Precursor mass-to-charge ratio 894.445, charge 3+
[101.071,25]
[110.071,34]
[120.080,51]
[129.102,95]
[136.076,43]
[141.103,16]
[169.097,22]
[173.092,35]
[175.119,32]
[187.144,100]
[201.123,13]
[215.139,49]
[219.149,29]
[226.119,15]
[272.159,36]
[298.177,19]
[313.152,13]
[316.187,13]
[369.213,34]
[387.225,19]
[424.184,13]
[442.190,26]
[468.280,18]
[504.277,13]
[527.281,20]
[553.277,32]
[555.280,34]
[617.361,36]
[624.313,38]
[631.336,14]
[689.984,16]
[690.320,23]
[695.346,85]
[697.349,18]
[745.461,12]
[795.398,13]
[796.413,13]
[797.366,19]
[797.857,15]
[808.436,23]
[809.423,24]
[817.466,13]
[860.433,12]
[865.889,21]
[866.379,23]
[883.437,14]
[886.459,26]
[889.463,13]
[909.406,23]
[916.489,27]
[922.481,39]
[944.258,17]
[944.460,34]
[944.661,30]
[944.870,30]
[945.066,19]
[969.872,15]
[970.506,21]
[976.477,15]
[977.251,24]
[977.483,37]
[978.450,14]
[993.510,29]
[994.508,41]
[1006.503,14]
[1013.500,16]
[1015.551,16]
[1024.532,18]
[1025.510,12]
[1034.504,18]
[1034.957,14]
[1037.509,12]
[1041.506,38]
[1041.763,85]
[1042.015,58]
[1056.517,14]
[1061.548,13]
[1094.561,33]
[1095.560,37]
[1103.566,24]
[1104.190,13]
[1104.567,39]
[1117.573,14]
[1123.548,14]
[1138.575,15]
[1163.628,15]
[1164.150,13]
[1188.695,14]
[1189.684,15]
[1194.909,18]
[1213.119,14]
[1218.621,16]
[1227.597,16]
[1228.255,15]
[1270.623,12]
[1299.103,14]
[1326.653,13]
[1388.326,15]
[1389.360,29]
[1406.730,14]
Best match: MKNSGLGLDSIEDNLTANIAASYQR
Reliability: 0.90
Modified residues: none
Theoretical neutral mass: 2680.3126 Da
Share of listed intensity explained: 19%
Backbone bonds with an ion: 9 of 24
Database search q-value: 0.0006
From protein: DNA 3'-5' helicase (Amuc_0971, B2UQR8)
Protein positions: 149-173
Species: Akkermansia muciniphila
Residues whose order the peaks leave open: M1-D9, S10-L15, S22-Q24
What each peak is:
m/z 175.12: y1 +R
m/z 553.28: y4 +SYQ
m/z 624.31: y5 +A
m/z 695.35: y6 +A
m/z 808.44: y7 +I
m/z 922.48: y8 +N
m/z 993.51: y9 +A
m/z 1094.56: y10 +T
m/z 883.44: y16++
m/z 976.48: y9-NH3
m/z 1227.60: b12-H2O
m/z 1056.52: b21-NH3++
m/z 101.07: imm(Q)
m/z 136.08: imm(Y)
m/z 1095.56: y10 M+1

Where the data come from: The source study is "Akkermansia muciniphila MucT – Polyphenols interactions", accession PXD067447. Derived from Akkermansia muciniphila ATCC BAA-835. Proteolytic enzyme: trypsin. The measurements used Orbitrap Exploris 480 as the mass spectrometer and HCD for fragmentation.